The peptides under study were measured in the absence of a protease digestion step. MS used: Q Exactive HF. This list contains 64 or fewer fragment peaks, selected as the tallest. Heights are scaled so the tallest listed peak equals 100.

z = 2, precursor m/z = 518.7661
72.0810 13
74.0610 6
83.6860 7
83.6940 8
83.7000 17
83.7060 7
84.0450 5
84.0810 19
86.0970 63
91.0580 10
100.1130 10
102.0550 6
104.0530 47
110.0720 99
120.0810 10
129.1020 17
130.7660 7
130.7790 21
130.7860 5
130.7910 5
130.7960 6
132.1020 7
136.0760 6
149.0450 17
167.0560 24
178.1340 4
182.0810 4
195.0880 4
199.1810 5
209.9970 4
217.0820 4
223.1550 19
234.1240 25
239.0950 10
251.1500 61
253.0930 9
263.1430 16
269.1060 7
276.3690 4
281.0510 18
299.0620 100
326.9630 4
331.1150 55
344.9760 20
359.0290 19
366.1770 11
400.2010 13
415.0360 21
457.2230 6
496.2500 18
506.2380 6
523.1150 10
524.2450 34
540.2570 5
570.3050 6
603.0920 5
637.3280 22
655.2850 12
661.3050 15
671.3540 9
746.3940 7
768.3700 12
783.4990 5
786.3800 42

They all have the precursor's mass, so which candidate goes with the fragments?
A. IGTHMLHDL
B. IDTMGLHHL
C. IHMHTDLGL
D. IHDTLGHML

(D)
b and y ions matched: 2 for A, 2 for B, 3 for C and 10 for D.

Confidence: high
Peak annotations: 132.1020: y1 +L, 263.1430: y2 +M, 400.2010: y3 +H, 457.2230: y4 +G, 570.3050: y5 +L, 671.3540: y6 +T, 786.3800: y7 +D, 251.1500: b2 +IH, 366.1770: b3 +D, 637.3280: b6 +TLG, 768.3700: y7-H2O, 223.1550: a2, 74.0610: imm(T), 86.0970: imm(L/I), 104.0530: imm(M), 110.0720: imm(H)